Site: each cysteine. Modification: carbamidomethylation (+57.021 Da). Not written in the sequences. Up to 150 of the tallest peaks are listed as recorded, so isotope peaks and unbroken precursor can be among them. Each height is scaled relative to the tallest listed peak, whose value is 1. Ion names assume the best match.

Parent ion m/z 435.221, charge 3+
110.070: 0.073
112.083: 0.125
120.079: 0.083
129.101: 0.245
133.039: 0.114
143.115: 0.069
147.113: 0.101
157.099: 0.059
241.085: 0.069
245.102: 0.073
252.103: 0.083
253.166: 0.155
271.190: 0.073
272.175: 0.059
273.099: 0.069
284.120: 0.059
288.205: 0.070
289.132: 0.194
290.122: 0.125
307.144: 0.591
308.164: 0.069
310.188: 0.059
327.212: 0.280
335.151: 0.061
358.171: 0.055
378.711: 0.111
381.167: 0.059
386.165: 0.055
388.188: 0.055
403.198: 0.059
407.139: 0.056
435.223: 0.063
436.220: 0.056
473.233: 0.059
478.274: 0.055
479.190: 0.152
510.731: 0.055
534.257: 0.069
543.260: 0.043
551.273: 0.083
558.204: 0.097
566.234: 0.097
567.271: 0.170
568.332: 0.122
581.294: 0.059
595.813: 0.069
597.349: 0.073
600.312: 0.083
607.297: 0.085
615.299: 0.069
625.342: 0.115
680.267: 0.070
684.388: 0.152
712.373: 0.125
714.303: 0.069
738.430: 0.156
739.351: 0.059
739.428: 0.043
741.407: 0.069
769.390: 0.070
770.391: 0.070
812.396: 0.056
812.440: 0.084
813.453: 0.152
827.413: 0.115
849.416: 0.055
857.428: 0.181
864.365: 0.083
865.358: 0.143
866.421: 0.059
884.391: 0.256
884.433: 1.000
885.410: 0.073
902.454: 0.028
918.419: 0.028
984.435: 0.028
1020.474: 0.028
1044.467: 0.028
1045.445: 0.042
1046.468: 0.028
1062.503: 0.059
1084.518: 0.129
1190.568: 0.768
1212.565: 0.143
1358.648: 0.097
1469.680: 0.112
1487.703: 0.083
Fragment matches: y1-H2O 129.101, a2 143.115, y1 147.113, y2-H2O 289.132, y2-NH3 290.122, y2 307.144, internal GIR 327.212, internal PSGGS 386.165, precursor+++ 435.223, y4 479.190, y10++ 510.731, y5 566.234, y11++ 567.271, y7 680.267, b8 738.430, b8 iso1 739.428, y9 864.365, y10 1020.474, y12 1190.568
Top hit: LGIRPSGGSGDCK
Assignment confidence: very high
Explained intensity: 34%; Cleavages seen: 9 of 12; Precursor neutral mass: 1302.641 Da

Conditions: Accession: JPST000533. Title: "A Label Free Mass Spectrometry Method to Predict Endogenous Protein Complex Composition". This one is from Arabidopsis thaliana. The proteins were cleaved with trypsin.